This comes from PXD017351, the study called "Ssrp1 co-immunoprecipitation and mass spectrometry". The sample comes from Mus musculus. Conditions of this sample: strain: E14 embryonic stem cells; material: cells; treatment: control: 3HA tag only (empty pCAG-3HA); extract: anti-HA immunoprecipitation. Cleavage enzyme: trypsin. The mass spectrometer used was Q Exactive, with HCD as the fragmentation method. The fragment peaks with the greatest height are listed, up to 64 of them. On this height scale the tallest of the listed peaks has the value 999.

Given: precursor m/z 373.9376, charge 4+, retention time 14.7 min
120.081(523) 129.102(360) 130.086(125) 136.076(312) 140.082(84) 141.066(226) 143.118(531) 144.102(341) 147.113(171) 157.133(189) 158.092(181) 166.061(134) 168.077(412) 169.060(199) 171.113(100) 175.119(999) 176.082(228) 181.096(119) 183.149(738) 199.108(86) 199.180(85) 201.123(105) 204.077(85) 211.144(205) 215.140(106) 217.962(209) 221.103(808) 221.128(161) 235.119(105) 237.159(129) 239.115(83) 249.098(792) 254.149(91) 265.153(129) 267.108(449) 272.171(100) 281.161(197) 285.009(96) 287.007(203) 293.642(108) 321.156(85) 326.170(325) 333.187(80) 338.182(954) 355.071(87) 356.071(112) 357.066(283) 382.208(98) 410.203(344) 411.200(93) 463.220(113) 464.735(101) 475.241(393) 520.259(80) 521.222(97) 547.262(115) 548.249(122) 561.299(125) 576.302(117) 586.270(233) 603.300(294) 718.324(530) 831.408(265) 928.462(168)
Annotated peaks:
175.119  y1 +R
338.182  y2 +Y
475.241  y3 +H
603.300  y4 +Q
718.324  y5 +D
831.408  y6 +L
928.462  y7 +P
464.735  y7^2+
321.156  y2-NH3
586.270  y4-NH3
293.642  y4-NH3^2+
168.077  b2-H2O
169.060  b2-NH3
281.161  b3-H2O
410.203  b4-H2O
547.262  b5-H2O
548.249  b5-NH3
158.092  a2
326.170  internal PLD
136.076  imm Y
Candidates: {"QGLEHPLDQHYR": "99%"}
PTMs: none; Precursor error: -0.4 ppm; Share of listed intensity explained: 41%; Cleavages seen: 7 of 11; Source protein: Poly [ADP-ribose] polymerase 2 (Parp2, O88554); Protein's organism: Mus musculus; Precursor neutral mass: 1491.721 Da; Order not fixed by the main ion series: Q1-H5